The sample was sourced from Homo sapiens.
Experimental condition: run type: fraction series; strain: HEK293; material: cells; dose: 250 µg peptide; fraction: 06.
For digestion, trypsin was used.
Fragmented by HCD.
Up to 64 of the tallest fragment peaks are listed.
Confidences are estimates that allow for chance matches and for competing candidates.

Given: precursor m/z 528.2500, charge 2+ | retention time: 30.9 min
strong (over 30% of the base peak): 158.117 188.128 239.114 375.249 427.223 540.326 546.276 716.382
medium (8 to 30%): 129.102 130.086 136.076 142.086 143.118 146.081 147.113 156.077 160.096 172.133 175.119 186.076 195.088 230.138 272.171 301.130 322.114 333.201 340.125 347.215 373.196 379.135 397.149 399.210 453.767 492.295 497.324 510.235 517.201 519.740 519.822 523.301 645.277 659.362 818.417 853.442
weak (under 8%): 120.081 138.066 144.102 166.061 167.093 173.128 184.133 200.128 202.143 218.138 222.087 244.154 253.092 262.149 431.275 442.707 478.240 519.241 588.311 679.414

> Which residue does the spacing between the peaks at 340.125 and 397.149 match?
Observed 57.024, residue mass 57.021, matched to glycine (G).

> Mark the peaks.
m/z 175.119: y1
m/z 262.149: y2
m/z 399.210: y3
m/z 546.276: y4
m/z 659.362: y5
m/z 716.382: y6
m/z 853.442: y7
m/z 427.223: y7 2+
m/z 340.125: b3
m/z 397.149: b4
m/z 510.235: b5
m/z 322.114: b3-H2O
m/z 379.135: b4-H2O
m/z 519.740: precursor-NH3 2+
m/z 120.081: imm(F)

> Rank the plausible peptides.
  SDHGIFHSR (firm, 99%)

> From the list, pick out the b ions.
b3, b4 and b5.

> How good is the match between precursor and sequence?
The error is -8.5 ppm relative to the theoretical m/z of 528.2545.

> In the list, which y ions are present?
y1, y2, y3, y4, y5, y6 and y7.

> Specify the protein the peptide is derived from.
F-BAR and double SH3 domains protein 1 (FCHSD1, Q86WN1), residues 175 to 183.